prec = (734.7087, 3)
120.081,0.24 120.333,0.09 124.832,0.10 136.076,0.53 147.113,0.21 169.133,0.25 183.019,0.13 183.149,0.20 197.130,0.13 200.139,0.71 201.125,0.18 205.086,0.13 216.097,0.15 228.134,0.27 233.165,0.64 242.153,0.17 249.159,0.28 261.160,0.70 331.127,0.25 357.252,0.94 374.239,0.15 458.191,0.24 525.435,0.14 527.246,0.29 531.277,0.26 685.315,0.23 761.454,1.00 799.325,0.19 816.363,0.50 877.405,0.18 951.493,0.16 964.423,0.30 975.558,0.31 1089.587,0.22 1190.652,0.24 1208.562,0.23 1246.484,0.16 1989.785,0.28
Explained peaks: 147.113: y1 | 357.252: y3 | 761.454: y6 | 975.558: y8 | 1089.587: y9 | 1190.652: y10 | 228.134: b2 | 458.191: b4 | 685.315: b6 | 816.363: b7 | 799.325: b7-NH3 | 200.139: a2 | 169.133: internal-PV-CO | 197.130: internal-PV | 201.125: internal-VT | 216.097: internal-TN | 331.127: internal-TND | 527.246: internal-PVTND | 136.076: Y immonium
Best candidate: NLDDLNMPVTNDVYLQPIK
P(correct): 99%
Other contenders: n/a
Formula: C97H156N24O32S
Monoisotopic mass: 2201.1038 Da
Mass error: +0.2 ppm
Share of listed intensity explained: 60%
Cleavages seen: 10 of 18
Protein match: Uncharacterized protein LOC113505954 (LOC113505954, A0A7E5WWU7)
Observed mass: 2201.104 Da
Stretches of unproven order: N1-L2, L5-N6, P8-V9, D12-V13, Y14-Q16, P17-I18

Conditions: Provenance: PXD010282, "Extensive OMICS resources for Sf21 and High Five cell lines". Species listed for the study: Spodoptera frugiperda and Trichoplusia ni. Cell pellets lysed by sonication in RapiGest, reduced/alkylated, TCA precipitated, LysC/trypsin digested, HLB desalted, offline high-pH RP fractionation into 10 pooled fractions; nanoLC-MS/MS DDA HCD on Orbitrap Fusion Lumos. The sample: strain: High Five; material: cells; extract: tryptic peptides, high pH reversed-phase prefractionated; method: MaxQuant Andromeda peak list, HCD FTMS. Proteolytic enzyme: trypsin. Where isotope peaks gave a fragment's charge, it was converted to its singly charged m/z.